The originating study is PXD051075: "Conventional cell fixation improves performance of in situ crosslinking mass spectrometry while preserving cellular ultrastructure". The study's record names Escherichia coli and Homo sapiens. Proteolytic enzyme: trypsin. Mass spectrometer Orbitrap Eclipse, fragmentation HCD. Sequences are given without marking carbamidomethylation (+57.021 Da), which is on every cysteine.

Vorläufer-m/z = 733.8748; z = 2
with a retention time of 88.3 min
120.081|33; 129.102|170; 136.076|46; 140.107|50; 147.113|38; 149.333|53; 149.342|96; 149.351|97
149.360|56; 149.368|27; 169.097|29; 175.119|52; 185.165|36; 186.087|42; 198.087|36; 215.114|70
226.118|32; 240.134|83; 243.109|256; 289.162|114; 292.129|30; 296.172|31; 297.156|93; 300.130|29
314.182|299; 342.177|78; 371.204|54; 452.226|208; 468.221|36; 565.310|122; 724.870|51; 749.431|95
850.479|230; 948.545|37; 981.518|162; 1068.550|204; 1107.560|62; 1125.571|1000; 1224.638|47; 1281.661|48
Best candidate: GGAGVGSMTK[Propionyl]IYGGR, 90%
Modified residues: propionylation on K10
Formula: C62H103N19O20S
Monoisotopic mass: 1465.7347 Da
Precursor mass error: +0.2 ppm
Bonds covered: 11 of 14
Protein: Small ribosomal subunit protein eS19 (RPS19, P39019)
Location: 68-82
Stretches of unproven order: G1-A3
Ion assignments: 1125.571 y_10; 314.182 a_5; 243.109 b_4; 850.479 y_7; 452.226 y_4; 1068.550 y_9; 981.518 y_8; 565.310 y_5; 289.162 y_3; 749.431 y_6; 342.177 b_5; 215.114 y_2-NH3; 1107.560 y_10-H2O; 175.119 y_1; 724.870 p-H2O²⁺; 1281.661 y_12; 1224.638 y_11; 136.076 Imm-Y; 186.087 b_3; 468.221 b_7-H2O